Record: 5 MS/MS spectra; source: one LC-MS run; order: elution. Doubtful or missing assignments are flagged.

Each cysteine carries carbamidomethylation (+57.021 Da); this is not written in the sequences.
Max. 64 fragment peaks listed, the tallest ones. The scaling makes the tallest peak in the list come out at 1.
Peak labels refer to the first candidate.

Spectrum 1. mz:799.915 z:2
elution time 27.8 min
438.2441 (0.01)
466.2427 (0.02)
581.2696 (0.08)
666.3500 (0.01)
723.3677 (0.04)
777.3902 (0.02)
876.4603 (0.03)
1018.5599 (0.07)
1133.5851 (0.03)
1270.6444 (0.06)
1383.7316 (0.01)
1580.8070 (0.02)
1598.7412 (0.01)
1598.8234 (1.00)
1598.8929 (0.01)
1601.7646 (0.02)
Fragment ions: {"666.3500": "y6", "723.3677": "y7", "1018.5599": "y10", "1133.5851": "y11", "1270.6444": "y12", "1383.7316": "y13", "466.2427": "b5", "581.2696": "b6", "777.3902": "b8", "876.4603": "b9", "438.2441": "a5", "1598.8234": "prec"}
Ranked matches:
1. SGALHDPVVGPSYTAK 90%
Calculated monoisotopic mass: 1597.8100 Da
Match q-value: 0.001
Neutral mass: 1597.815 Da
Cleavage: one end was not made by the enzyme

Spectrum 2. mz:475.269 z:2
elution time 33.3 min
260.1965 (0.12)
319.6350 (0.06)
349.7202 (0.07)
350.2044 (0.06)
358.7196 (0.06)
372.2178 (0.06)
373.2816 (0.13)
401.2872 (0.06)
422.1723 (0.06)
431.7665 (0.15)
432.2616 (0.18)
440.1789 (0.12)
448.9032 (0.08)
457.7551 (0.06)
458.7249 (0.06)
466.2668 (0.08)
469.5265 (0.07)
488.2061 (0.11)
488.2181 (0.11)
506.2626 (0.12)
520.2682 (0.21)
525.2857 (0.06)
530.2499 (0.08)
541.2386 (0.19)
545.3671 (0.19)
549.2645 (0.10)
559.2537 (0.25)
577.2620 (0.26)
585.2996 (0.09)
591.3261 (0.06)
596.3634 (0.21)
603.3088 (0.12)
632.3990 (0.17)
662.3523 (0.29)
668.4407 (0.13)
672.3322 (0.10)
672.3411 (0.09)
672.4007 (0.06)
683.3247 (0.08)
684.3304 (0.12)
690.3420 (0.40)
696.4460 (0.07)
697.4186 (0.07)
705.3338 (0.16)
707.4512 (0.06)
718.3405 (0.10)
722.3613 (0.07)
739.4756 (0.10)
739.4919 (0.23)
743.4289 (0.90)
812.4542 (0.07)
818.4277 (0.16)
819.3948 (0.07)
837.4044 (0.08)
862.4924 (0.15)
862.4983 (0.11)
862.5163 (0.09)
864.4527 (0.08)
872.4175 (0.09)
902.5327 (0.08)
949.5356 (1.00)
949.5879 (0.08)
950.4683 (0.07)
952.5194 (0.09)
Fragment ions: {"260.1965": "y2", "373.2816": "y3", "545.3671": "y5", "632.3990": "y6", "862.4983": "y8", "577.2620": "b6", "690.3420": "b7", "697.4186": "y7-H2O", "488.2181": "b5-H2O", "559.2537": "b6-H2O", "672.3322": "b7-H2O", "549.2645": "a6", "662.3523": "a7", "466.2668": "prec-H2O^2+", "949.5356": "prec"}
Ranked matches:
1. SFT[Dehydrated]STAILK 80%
2. S[Dehydrated]FTSTAILK 5%
Neutral mass: 948.523 Da

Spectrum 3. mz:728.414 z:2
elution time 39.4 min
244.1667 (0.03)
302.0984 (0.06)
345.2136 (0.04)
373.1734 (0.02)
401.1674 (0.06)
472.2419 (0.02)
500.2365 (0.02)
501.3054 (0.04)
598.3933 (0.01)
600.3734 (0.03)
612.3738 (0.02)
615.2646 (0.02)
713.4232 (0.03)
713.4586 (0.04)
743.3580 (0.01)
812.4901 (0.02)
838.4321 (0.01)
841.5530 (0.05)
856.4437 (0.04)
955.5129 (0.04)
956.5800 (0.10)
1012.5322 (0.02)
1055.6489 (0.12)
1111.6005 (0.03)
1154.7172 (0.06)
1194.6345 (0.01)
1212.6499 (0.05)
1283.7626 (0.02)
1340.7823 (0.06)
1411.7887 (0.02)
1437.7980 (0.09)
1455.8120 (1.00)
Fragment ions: {"244.1667": "y2", "345.2136": "y3", "501.3054": "y5", "600.3734": "y6", "713.4586": "y7", "841.5530": "y8", "956.5800": "y9", "1055.6489": "y10", "1154.7172": "y11", "1283.7626": "y12", "1340.7823": "y13", "302.0984": "b3", "401.1674": "b4", "500.2365": "b5", "615.2646": "b6", "743.3580": "b7", "856.4437": "b8", "955.5129": "b9", "1012.5322": "b10", "1111.6005": "b11", "1212.6499": "b12", "838.4321": "b8-H2O", "1194.6345": "b12-H2O", "373.1734": "a4", "472.2419": "a5", "1455.8120": "prec"}
Ranked matches:
1. N[Deamidated]GEVVDKLVGVTPK 99%
Calculated monoisotopic mass: 1454.7981 Da
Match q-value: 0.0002
Organism: Chryseobacterium nematophagum
Neutral mass: 1454.813 Da

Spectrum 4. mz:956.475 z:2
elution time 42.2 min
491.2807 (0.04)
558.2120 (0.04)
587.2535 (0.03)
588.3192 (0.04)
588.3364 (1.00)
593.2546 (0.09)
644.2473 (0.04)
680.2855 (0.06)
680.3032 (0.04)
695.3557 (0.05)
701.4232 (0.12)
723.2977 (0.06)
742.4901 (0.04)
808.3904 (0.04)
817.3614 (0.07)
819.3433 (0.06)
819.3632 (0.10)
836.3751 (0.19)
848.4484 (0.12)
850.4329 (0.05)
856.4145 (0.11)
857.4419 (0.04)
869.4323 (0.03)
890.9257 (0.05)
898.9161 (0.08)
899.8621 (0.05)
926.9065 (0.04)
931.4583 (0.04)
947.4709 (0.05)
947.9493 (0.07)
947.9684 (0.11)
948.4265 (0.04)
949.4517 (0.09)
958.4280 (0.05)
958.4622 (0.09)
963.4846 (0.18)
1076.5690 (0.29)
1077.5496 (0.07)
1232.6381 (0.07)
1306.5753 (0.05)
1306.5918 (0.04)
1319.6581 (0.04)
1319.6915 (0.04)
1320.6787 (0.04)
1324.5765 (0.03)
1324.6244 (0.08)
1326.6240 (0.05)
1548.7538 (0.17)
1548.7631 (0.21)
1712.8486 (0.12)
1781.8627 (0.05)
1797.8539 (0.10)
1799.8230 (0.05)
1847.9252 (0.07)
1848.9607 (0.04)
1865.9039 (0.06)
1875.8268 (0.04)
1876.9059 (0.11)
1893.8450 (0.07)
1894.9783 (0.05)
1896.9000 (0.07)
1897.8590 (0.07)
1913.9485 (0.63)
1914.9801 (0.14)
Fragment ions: {"491.2807": "y5", "588.3364": "y6", "701.4232": "y7", "848.4484": "y8", "963.4846": "y9", "1076.5690": "y10", "588.3192": "y11^2+", "1232.6381": "y12", "1319.6915": "y13", "1548.7538": "y15", "856.4145": "y16^2+", "593.2546": "b5", "680.2855": "b6", "836.3751": "b8", "949.4517": "b9", "1324.6244": "b12", "890.9257": "y17-H2O^2+", "819.3433": "b8-NH3", "931.4583": "b9-H2O", "1306.5918": "b12-H2O", "947.4709": "prec-H2O^2+", "947.9493": "prec-NH3^2+", "947.9684": "prec-H2O^2+ 13C"}
Ranked matches:
1. ISYNN[Deamidated]SGVLDM[Oxidation]IPGSTVK 50%
2. ISYN[Deamidated]NSGVLDM[Oxidation]IPGSTVK 50%
Organism: Chryseobacterium nematophagum
Neutral mass: 1910.935 Da

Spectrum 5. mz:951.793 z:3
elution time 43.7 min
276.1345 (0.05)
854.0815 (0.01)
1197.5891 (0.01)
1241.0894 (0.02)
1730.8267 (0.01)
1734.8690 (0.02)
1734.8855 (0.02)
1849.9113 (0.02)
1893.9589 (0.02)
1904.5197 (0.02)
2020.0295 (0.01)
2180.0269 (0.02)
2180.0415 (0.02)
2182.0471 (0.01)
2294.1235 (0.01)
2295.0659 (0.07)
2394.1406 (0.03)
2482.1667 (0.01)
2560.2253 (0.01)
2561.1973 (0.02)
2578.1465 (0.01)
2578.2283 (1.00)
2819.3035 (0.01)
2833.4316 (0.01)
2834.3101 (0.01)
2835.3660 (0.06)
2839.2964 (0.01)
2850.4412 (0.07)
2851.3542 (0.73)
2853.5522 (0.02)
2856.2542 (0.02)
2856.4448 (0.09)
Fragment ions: {"1734.8690": "y17", "1849.9113": "y18", "2020.0295": "y20", "2180.0415": "y21", "2295.0659": "y22", "2394.1406": "y23", "1241.0894": "y24^2+", "2578.2283": "y25", "276.1345": "b2", "2560.2253": "y25-H2O", "2561.1973": "y25-NH3"}
Ranked matches:
1. FQPSVDCGIN[Deamidated]GNGSGFREDAVTVLNAK 75%
2. FQPSVDCGINGN[Deamidated]GSGFREDAVTVLNAK 10%
Organism: Chryseobacterium nematophagum
Neutral mass: 2852.357 Da

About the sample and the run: The origin of the sample is Chryseobacterium nematophagum. Conditions of this sample: material: culture supernatant (secreted proteins); time: overnight culture; extract: TCA precipitation. The protease used was trypsin. Mass spectrometer used: timsTOF HT.